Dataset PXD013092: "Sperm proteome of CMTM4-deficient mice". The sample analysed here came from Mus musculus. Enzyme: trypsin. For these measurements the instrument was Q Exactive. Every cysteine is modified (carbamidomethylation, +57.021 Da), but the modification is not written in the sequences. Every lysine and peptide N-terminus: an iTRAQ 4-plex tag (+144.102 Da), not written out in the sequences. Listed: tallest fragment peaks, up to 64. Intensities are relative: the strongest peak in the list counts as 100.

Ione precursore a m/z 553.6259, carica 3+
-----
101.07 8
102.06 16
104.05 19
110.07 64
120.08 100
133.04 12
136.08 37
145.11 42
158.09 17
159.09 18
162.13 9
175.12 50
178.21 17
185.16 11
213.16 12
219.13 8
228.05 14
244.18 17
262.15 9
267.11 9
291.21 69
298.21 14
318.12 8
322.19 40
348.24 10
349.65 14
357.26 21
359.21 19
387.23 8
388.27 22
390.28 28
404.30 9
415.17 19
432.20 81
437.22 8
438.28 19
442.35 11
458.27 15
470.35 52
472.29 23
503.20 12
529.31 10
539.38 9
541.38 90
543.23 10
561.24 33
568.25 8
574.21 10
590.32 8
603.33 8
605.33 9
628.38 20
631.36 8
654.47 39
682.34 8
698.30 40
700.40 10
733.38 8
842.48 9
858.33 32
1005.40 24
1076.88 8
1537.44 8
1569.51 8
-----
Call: VLLALFCHEPCR 99%
Elemental formula: C71[13C]3H119N20[15N]O18S2; Calculated mass: 1657.8554 Da; Precursor error: +0.3 ppm; Intensity explained: 60%; Bond coverage: 10 of 11; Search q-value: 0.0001; Organism: Mus musculus; Residues the ladder does not order: P10-C11
Peak annotations: y(1) +R = 175.12; y(3) +PC = 432.20; y(4) +E = 561.24; y(5) +H = 698.30; y(5)^2 = 349.65; y(6) +C = 858.33; y(7) +F = 1005.40; y(7)^2 = 503.20; b(1) +V = 244.18; b(2) +L = 357.26; b(3) +L = 470.35; b(4) +A = 541.38; b(5) +L = 654.47; y(1)-17 = 158.09; y(2)-17 = 318.12; y(3)-17 = 415.17; y(4)-18 = 543.23; b(9)-18^2 = 605.33; a(3) = 442.35; int(HE) = 267.11; int(LLA) = 298.21; int(FCHE) = 574.21; imm. E = 102.06; imm. H = 110.07; imm. F = 120.08; imm. C(cam) = 133.04; tag ion = 145.11